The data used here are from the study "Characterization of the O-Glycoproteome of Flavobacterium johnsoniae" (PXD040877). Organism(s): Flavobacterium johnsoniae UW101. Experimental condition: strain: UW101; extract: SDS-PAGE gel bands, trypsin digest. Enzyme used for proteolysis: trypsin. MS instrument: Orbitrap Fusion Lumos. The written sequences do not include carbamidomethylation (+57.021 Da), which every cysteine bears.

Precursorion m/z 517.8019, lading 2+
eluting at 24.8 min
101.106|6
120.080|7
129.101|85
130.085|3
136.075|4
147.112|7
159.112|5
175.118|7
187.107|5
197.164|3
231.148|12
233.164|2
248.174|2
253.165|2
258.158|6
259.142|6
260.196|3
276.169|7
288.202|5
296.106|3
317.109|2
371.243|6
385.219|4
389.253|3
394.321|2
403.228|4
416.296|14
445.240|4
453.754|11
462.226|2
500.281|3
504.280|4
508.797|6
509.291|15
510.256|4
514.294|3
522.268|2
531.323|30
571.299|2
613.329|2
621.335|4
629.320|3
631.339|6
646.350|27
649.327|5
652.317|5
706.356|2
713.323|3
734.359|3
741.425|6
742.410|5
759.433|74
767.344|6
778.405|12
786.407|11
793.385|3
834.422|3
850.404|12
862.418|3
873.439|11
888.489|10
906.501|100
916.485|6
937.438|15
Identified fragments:
147.11: y1
260.20: y2
416.30: y3
531.32: y4
646.35: y5
759.43: y6
906.50: y7
453.75: y7++
276.17: b2
389.25: b3
504.28: b4
888.49: b7
129.10: y1-H2O
130.09: y1-NH3
514.29: y4-NH3
629.32: y5-NH3
741.43: y6-H2O
742.41: y6-NH3
445.24: y7-NH3++
258.16: b2-H2O
259.14: b2-NH3
371.24: b3-H2O
101.11: a1
248.17: a2
508.80: p-H2O++
509.29: p-NH3++
385.22: internal DRL
120.08: imm. F
Peptide: KFLDDRLK - 99%
Modified residues: none
Molecular formula: C47H79N13O13
Mass error: -2.7 ppm
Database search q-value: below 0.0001
Protein match: TonB-dependent receptor (Fjoh_0821, A5FLQ6)
Position in protein: 572-579
Species: Flavobacterium johnsoniae
Neutral mass: 1033.589 Da
Probable second peptide in the scan: VSGGDVM[+15.9949]LSR, 2+, precursor 518.76. Ions: y1 175.12, b2 187.11, y4 522.27, y5 621.34, y7 793.39, y8 850.40, y9 937.44